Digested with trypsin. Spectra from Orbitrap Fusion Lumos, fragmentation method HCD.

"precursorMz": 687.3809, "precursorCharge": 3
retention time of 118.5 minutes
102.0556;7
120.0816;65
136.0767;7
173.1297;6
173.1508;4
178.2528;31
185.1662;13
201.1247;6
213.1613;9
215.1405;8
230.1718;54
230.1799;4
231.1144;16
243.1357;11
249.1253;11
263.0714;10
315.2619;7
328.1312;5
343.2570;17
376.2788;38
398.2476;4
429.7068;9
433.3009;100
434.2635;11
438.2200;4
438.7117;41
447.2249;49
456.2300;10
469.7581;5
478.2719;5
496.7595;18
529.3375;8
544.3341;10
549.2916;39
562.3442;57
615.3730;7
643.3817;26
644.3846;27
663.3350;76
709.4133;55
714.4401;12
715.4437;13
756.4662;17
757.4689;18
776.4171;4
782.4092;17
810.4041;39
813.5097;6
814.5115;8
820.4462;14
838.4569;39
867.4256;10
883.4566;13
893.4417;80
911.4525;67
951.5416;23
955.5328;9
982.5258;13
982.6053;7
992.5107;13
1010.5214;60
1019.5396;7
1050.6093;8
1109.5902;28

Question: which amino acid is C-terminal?
Lysine [K].

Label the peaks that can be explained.
376.2788 is y1 | 433.3009 is y2 | 562.3442 is y3 | 709.4133 is y4 | 838.4569 is y5 | 951.5416 is y6 | 1050.6093 is y7 | 434.2635 is b2 | 549.2916 is b3 | 663.3350 is b4 | 810.4041 is b5 | 911.4525 is b6 | 1010.5214 is b7 | 1109.5902 is b8 | 544.3341 is y3-H2O | 820.4462 is y5-H2O | 893.4417 is b6-H2O | 992.5107 is b7-H2O | 782.4092 is a5 | 883.4566 is a6 | 982.5258 is a7 | 173.1297 is int TV-CO | 185.1662 is int VI-CO | 201.1247 is int TV | 213.1613 is int VI | 215.1405 is int IE-CO | 231.1144 is int FT-H2O | 243.1357 is int IE | 249.1253 is int FT | 102.0556 is E immonium | 120.0816 is F immonium | 230.1718 is intact tag

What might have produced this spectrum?
[TMT6plex]-GFDNFTVVIEFEGK[TMT6plex], probability 0.99

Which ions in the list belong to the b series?
b2, b3, b4, b5, b6, b7 and b8.

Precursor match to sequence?
Computed m/z 687.3750, giving +8.6 ppm error.

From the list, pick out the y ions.
y1, y2, y3, y4, y5, y6 and y7.

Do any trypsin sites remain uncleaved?
None.